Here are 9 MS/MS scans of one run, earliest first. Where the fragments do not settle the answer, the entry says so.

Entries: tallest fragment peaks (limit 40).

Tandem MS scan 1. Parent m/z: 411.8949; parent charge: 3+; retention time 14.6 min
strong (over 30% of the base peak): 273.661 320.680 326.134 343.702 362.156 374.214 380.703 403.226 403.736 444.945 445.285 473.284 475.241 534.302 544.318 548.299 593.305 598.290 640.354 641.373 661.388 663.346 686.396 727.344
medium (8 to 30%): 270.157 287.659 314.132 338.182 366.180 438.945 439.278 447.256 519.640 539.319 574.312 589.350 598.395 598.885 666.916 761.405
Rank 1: DIQHVPAVQAR [0.90]
Modifications: none; Elemental formula: C53H88N18O16; Neutral mass: 1232.663 Da; Residues whose order the peaks leave open: D1-V5, Q9-R11
Annotation:
- 374.21: y3
- 473.28: y4
- 544.32: y5
- 593.31: b5
- 641.37: y6

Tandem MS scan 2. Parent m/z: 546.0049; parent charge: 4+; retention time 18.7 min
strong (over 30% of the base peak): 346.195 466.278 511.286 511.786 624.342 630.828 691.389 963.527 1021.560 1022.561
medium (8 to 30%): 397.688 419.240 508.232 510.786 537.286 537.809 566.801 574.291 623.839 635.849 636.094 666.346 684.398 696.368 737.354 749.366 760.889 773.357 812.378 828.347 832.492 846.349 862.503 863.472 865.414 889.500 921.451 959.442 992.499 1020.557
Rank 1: SDMESATQAGADGYIHKPFR [0.90]
Modifications: none; Elemental formula: C93H141N27O32S; Neutral mass: 2179.990 Da; Residues whose order the peaks leave open: S1-Q8, G10-A11, D12-I15, H16-K17, P18-R20
Annotation:
- 419.24: y3
- 566.80: y9^2
- 630.83: y11^2
- 666.35: y12^2
- 684.40: y5

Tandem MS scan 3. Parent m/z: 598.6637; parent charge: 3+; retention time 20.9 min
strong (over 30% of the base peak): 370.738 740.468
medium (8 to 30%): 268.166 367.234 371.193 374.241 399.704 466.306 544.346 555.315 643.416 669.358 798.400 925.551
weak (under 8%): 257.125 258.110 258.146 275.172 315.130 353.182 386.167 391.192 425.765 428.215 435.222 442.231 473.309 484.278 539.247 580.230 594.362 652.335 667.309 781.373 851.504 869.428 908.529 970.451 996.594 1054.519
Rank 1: IEQLANEAGQPVAVVQK [0.99]
Modifications: none; Elemental formula: C78H132N22O26; Neutral mass: 1792.969 Da; Residues whose order the peaks leave open: I1-Q3, G9-Q10, Q16-K17
Annotation:
- 257.13: int(AGQ)
- 258.11: int(EQ)
- 258.15: y2-NH3
- 268.17: int(PVA)
- 275.17: y2
- 315.13: int(ANE)
- 353.18: b3-H2O
- 367.23: int(PVAV)
- 370.74: y7^2
- 371.19: b3
- 374.24: y3
- 386.17: int(ANEA)
- 428.22: int(LANE)
- 442.23: int(EQLA)
- 466.31: int(PVAVV)
- 473.31: y4
- 484.28: b4
- 544.35: y5
- 555.32: b5
- 594.36: int(PVAVVQ)
- 643.42: y6
- 652.34: b6-NH3
- 669.36: b6
- 740.47: y7
- 781.37: b7-NH3
- 798.40: b7
- 851.50: y8-NH3
- 908.53: y9-NH3
- 925.55: y9
- 996.59: y10
- 1054.52: b10

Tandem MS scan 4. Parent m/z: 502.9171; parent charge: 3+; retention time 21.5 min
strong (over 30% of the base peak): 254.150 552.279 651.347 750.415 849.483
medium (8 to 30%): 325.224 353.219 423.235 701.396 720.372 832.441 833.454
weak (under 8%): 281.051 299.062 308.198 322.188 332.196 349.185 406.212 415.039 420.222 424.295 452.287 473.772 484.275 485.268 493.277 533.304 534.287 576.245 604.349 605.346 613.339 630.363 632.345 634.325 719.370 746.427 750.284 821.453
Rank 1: ANFNEVMAQQNLK [0.90]
Modifications: none; Elemental formula: C64H103N19O21S; Neutral mass: 1505.729 Da; Residues whose order the peaks leave open: A1-E5, Q9-K13
Annotation:
- 485.27: y4-NH3
- 576.25: b5
- 613.34: y5-NH3
- 630.36: y5
- 701.40: y6
- 832.44: y7

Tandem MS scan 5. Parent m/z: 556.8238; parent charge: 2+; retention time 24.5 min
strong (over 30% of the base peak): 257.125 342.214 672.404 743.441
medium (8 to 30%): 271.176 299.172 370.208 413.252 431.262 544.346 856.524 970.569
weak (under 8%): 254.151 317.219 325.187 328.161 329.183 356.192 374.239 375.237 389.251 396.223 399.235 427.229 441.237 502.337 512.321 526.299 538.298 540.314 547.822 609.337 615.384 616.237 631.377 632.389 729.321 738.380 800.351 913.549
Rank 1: AAGGIAGALGGIGK [0.50]; or AAGGLAGALGGIGK [0.50]
I/L variants: identical fragment masses.
Neutral mass: 1111.633 Da
Annotation for the leading candidate:
- 257.13: b4
- 299.17: int(AGGI)
- 317.22: y3
- 342.21: a5
- 370.21: b5
- 374.24: y4
- 431.26: y5
- 544.35: y6
- 547.82: parent-H2O^2
- 615.38: y7
- 672.40: y8
- 743.44: y9
- 856.52: y10
- 913.55: y11
- 970.57: y12

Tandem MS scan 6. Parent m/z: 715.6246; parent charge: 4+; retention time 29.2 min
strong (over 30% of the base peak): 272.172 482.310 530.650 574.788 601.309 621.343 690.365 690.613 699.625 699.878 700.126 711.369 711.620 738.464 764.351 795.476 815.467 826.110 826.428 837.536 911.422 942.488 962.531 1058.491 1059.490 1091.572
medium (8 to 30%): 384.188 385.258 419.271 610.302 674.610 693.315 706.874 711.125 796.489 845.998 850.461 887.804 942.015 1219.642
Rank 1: TPNASFM(+15.99)KEM(+15.99)TPSAALAEIVGAKPLPR [0.90]
Modifications: oxidation on M7 and oxidation on M10; Elemental formula: C125H207N33O39S2; Neutral mass: 2858.469 Da; Residues whose order the peaks leave open: N3-A4, S5-M10, P12-I19, G21-K23, P26-R27
Annotation:
- 272.17: y2
- 384.19: b4
- 385.26: y3
- 419.27: y8^2
- 482.31: y4
- 530.65: y16^3
- 690.37: y26^4
- 690.61: y26^4 13C
- 699.63: parent-CH4SO^4
- 699.88: parent-CH4SO^4 13C
- 700.13: parent-CH4SO^4 13C2
- 711.13: parent-H2O^4
- 711.37: parent-NH3^4
- 711.62: parent-NH3^4 13C
- 738.46: y7
- 795.48: y16^2
- 826.11: y23^3
- 837.54: y8
- 846.00: y17^2
- 887.80: y25^3

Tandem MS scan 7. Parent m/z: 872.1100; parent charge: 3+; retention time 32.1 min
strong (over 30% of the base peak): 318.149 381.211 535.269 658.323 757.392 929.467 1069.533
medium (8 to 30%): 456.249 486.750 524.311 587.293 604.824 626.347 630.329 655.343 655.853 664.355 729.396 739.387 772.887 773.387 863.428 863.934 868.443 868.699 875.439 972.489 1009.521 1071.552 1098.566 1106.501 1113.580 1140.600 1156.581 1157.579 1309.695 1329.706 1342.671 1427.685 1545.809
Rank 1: TPPPAPAPAEPSLTFAPPPAMDVSAGK [0.60]; or something else [0.40]
Neutral mass: 2613.308 Da
Annotation:
- 486.75: y10^2
- 535.27: y11^2
- 729.40: b8
- 875.44: y9
- 929.47: b10
- 972.49: y10
- 1069.53: y11
- 1113.58: b12
- 1140.60: y12
- 1309.70: b14-H2O
- 1545.81: b16

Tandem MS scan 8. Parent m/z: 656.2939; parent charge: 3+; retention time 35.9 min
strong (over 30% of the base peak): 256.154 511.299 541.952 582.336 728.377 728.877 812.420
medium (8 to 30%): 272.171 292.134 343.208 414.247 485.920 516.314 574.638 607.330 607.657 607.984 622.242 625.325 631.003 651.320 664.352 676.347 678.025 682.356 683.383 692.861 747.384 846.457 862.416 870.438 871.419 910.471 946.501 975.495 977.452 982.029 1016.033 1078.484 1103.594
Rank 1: SLDELEAMTDDAC(+57.02)DILR [0.90]
Modifications: carbamidomethylation on C13; Elemental formula: C79H131N21O33S2; Neutral mass: 1965.860 Da; Residues whose order the peaks leave open: S1-M8, D14-R17
Annotation:
- 516.31: y4
- 676.35: y5
- 747.38: y6
- 862.42: y7
- 977.45: y8
- 1078.48: y9

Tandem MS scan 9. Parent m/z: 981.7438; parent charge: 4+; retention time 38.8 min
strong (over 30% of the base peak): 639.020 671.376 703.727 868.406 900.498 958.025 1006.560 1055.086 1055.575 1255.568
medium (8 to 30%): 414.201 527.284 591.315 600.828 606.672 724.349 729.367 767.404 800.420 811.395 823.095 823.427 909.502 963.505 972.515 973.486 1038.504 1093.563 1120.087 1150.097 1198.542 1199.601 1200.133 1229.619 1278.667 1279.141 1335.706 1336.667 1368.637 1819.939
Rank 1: VLNAEQASTDKVTTNKELQDIVSALGC(+57.02)GIGSDFDISK [0.90]
Modifications: carbamidomethylation on C27; Elemental formula: C166H275N45O62S; Neutral mass: 3922.946 Da; Residues whose order the peaks leave open: V1-E5, Q6-D20, V22-A24, G28-I29, D32-K37
Annotation:
- 527.28: b5
- 591.32: y5-H2O
- 724.35: y6
- 729.37: b20^3
- 811.40: y7
- 868.41: y8
- 963.51: b18-NH3^2
- 1038.50: y10
- 1093.56: b20^2
- 1150.10: b21^2
- 1198.54: y11
- 1255.57: y12
- 1278.67: b24^2
- 1368.64: y13

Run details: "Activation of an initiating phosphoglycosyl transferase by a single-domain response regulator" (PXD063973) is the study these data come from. Organism of origin: Myxococcus xanthus DK 1622. Recorded for this sample: strain: DK1622 background; material: cells. Proteins were digested with trypsin. Acquisition: HCD on Orbitrap Exploris 480.